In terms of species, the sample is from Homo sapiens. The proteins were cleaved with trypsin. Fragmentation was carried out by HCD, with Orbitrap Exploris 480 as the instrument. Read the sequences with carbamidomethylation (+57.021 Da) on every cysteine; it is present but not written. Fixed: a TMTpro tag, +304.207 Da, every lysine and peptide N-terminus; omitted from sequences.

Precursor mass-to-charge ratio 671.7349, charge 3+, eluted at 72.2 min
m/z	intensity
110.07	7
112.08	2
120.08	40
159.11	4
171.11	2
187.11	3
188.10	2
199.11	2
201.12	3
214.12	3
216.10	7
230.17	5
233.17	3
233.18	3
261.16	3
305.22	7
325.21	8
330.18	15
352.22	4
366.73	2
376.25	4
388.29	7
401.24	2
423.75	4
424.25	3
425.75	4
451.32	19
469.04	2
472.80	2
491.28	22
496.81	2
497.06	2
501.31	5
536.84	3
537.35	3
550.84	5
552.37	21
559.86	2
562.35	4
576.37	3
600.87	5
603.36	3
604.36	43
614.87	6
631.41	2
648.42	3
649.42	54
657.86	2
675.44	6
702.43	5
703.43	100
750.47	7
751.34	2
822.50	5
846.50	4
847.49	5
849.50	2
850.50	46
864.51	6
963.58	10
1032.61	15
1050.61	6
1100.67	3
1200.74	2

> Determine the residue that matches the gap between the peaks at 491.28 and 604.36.
It works out to 113.08, which fits leucine or isoleucine (L/I) (residue mass 113.08).

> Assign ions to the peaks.
imm(F)	120.08
internal SV-CO	159.11
internal TP-CO	171.11
internal SV	187.11
internal NT-CO	188.10
internal TP	199.11
internal IS	201.12
internal VN	214.12
internal NT	216.10
internal FI-CO	233.17
internal FI	261.16
whole tag	305.22
y3++	325.21
y4-H2O++	366.73
b1	376.25
y5-H2O++	423.75
y5-NH3++	424.25
y1	451.32
b2	491.28
y2	552.37
a3	576.37
b3	604.36
y3-H2O	631.41
y3	649.42
a4	675.44
b4	703.43
y4	750.47
a5	822.50
y5-H2O	846.50
y5-NH3	847.49
b5	850.50
y5	864.51
b6	963.58
b7-H2O	1032.61
b7	1050.61

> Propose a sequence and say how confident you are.
ADLVFISVNTPTK [99%]

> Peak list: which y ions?
y1, y2, y3, y4 and y5.

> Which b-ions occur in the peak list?
b1, b2, b3, b4, b5, b6 and b7.